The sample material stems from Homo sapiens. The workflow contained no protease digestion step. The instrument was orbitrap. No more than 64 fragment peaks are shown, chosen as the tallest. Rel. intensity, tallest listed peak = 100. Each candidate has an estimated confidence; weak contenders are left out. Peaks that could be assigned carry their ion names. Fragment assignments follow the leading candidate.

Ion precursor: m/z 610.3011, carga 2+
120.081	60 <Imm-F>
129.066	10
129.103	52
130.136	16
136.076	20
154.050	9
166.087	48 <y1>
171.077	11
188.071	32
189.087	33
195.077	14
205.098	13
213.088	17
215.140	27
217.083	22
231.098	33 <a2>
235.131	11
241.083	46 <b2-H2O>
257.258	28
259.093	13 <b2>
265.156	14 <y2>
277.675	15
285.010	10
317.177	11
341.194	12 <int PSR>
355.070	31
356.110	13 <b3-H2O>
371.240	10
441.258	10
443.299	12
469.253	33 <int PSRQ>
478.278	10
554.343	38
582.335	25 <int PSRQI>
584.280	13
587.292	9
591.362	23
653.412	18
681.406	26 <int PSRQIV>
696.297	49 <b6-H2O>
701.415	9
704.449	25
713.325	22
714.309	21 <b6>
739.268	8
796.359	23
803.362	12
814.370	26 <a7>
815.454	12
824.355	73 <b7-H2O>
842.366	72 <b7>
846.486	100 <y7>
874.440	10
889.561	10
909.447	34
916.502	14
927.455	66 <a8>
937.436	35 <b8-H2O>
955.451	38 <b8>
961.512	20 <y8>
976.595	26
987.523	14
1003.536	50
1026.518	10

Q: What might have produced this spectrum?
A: EEDPSRQIVF (99%)

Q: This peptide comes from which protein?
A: Integrin alpha-11 (ITGA11, Q9UKX5), residues 1121 to 1130.